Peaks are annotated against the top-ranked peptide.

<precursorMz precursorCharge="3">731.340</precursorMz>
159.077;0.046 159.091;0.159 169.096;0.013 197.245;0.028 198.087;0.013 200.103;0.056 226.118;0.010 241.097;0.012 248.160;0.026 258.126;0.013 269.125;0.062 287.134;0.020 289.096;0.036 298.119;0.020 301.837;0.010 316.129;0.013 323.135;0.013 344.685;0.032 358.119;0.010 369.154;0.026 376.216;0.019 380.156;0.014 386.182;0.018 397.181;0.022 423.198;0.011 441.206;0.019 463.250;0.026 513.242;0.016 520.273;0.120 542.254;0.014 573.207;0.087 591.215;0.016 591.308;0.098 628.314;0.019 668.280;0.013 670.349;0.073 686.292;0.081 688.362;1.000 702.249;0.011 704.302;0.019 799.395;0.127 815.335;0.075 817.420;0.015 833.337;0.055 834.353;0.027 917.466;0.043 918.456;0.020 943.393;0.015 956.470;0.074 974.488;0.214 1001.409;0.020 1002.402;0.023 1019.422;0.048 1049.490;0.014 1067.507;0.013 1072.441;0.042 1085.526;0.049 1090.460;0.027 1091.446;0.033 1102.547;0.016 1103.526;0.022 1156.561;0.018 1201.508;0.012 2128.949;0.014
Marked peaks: 688.362 is y7; 974.488 is y10; 159.091 is imm(W); 799.395 is y8-NH3; 520.273 is y5; 591.308 is y6; 573.207 is b7-H2O; 686.292 is b8-H2O; 815.335 is b9-H2O; 956.470 is y10-H2O; 670.349 is y7-H2O; 269.125 is internal QGT-H2O; 200.103 is internal AQ; 833.337 is b9; 1085.526 is y11-NH3; 1019.422 is b10; 159.077 is b2; 917.466 is y9; 1072.441 is b11-H2O; 289.096 is internal C(cam)GA; 344.685 is y7++; 1090.460 is b11; 463.250 is y4; 248.160 is y2; 1001.409 is b10-H2O; 287.134 is internal QGT; 298.119 is internal EW-H2O; 441.206 is internal PAGSQ; 376.216 is y3; 704.302 is b8; 1156.561 is y12-NH3; 386.182 is internal WAQ; 1102.547 is y11; 591.215 is b7; 542.254 is internal PAGSQT; 198.087 is b3-H2O; 169.096 is internal PA; 316.129 is internal EW; 226.118 is internal QP
Leading candidate: GTGSC(cam)GAIEWAQGTQPAGSQTK
Confidence: high
Mods: carbamidomethylation on C5; Formula: C90H142N28O34S; Share of listed intensity explained: 87%; Cleavages seen: 14 of 21; Protein: Bys1 family protein (SMACR_05106, A0A8S8ZUN4); Position in protein: 217-238; Observed mass: 2190.998 Da; Order taken from the database: G1-T2, G3-A7, T14-Q15, T21-K22

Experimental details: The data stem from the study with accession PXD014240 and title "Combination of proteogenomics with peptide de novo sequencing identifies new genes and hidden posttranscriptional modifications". Organism of origin: Sordaria macrospora. The sample: strain: R19027 (wild type); genotype: wild type; genome: PRJNA391581; material: mycelium; time: 7 days; medium: BMM liquid medium; method: trypsin digestion, pH 8. enzyme=trypsin.